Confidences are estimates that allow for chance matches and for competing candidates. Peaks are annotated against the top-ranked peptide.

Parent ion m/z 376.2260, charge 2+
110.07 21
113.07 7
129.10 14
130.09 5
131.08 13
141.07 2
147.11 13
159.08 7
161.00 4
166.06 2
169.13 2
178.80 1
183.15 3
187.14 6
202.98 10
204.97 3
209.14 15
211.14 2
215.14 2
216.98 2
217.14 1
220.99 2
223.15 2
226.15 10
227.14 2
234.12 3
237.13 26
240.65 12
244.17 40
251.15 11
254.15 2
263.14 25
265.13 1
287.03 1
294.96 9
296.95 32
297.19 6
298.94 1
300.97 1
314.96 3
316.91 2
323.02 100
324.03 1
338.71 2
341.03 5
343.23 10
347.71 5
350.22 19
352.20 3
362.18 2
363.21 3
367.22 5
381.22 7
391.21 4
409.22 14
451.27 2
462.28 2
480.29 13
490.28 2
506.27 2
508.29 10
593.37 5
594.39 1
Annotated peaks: 147.11 (y1 +K), 244.17 (y2 +P), 343.23 (y3 +V), 480.29 (y4 +H), 240.65 (y4 2+), 593.37 (y5 +I), 297.19 (y5 2+), 347.71 (y6 2+ +T), 159.08 (b2 +GT), 409.22 (b4 +IH), 508.29 (b5 +V), 129.10 (y1-H2O), 130.09 (y1-NH3), 226.15 (y2-H2O), 227.14 (y2-NH3), 462.28 (y4-H2O), 338.71 (y6-H2O 2+), 141.07 (b2-H2O), 254.15 (b3-H2O), 391.21 (b4-H2O), 490.28 (b5-H2O), 131.08 (a2), 381.22 (a4), 367.22 (parent-H2O 2+), 350.22 (IHV internal), 352.20 (TIH internal), 451.27 (TIHV internal), 110.07 (immonium H)
Best hit: GTIHVPK
Confidence: 0.99
Mods: none | Mass error: -1.8 ppm | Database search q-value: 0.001 | Organism: Plasmodium falciparum | Termini: one end was not made by the enzyme | Order not fixed by the main ion series: none

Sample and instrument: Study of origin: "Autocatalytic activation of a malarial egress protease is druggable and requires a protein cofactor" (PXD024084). Species: Plasmodium falciparum 3D7. The sample: material: schizonts (in human erythrocytes); extract: anti-HA immunoprecipitate, SDS-PAGE gel band; fraction: gel band E. The proteins had been digested by trypsin. Mass spectrometer: Orbitrap Fusion Lumos. Fragmentation method: HCD.